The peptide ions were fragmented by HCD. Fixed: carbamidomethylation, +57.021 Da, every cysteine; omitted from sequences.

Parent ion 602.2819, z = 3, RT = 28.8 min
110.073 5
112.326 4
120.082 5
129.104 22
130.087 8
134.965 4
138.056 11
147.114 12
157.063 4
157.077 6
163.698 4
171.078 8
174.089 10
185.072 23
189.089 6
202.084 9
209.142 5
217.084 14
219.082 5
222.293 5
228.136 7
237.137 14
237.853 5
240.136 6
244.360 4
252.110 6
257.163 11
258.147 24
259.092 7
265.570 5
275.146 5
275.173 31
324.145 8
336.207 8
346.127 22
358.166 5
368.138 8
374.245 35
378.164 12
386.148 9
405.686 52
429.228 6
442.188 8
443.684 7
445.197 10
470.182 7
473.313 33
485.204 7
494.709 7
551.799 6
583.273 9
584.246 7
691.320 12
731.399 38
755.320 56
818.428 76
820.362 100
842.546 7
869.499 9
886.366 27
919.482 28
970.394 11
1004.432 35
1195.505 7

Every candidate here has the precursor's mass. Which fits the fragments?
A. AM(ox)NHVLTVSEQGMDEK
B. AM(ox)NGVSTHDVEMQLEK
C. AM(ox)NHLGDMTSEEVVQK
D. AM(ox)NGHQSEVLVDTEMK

Candidate C, AM(ox)NHLGDMTSEEVVQK.

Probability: 0.99
Fragment matches: 110.073: Imm-H | 129.104: y1-H2O | 130.087: y1-NH3 | 147.114: y1 | 171.078: internal-TS-H2O | 189.089: internal-TS | 217.084: internal-SE | 219.082: b2 | 228.136: internal-VQ | 252.110: internal-NH | 257.163: y2-H2O | 258.147: y2-NH3 | 259.092: internal-EE | 275.173: y2 | 346.127: internal-SEE | 358.166: internal-EEV | 374.245: y3 | 378.164: b7^2 | 442.188: a4 | 443.684: b8^2 | 445.197: internal-SEEV | 470.182: b4 | 473.313: y4 | 485.204: b9-H2O^2 | 583.273: b5 | 691.320: b7-CH4SO | 731.399: y6 | 755.320: b7 | 818.428: y7 | 886.366: b8 | 919.482: y8 | 970.394: b9-NH3